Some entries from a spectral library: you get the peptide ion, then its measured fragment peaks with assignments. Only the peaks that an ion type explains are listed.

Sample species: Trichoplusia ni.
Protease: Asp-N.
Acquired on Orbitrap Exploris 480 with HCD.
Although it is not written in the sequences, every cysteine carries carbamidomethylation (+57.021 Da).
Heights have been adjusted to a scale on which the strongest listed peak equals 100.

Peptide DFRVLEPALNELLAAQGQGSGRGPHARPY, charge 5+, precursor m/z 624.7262
[120.081,9] = immonium F;
[136.076,23] = immonium Y;
[141.103,8] = internal-PA-CO;
[157.134,9] = internal-AL-CO;
[169.098,14] = internal-PA;
[185.129,8] = internal-AL;
[199.181,11] = internal-LL-CO;
[216.099,11] = internal-NE-CO;
[226.083,7] = internal-NE-H2O;
[227.176,6] = internal-LL;
[243.134,6] = internal-LE;
[244.093,19] = internal-NE;
[357.177,25] = internal-LNE;
[380.704,8] = b6(2+);
[419.205,6] = b3;
[429.231,10] = b7(2+);
[464.748,8] = b8(2+);
[489.913,6] = y14(3+);
[513.592,14] = y15(3+);
[518.273,7] = b4;
[521.290,8] = b9(2+);
[525.266,8] = internal-PALNE;
[537.270,14] = y16(3+);
[574.968,11] = y17(3+);
[577.794,26] = y11(2+);
[631.357,23] = b5;
[641.826,13] = y12(2+);
[643.332,8] = y5;
[670.335,81] = y13(2+);
[725.856,5] = y14-NH3(2+);
[726.353,5] = y14-NH3(2+) iso1;
[732.404,8] = a6;
[734.363,55] = y14(2+);
[760.401,65] = b6;
[769.883,68] = y15(2+);
[796.885,6] = y16-NH3(2+);
[797.406,9] = y7;
[805.403,100] = y16(2+);
[861.944,55] = y17(2+);
[900.497,10] = a8;
[918.487,23] = y18(2+);
[928.490,56] = b8;
[983.008,6] = y19(2+);
[1013.585,5] = a9;
[1040.030,9] = y20(2+);
[1041.575,19] = b9
Confidence in the match: 99%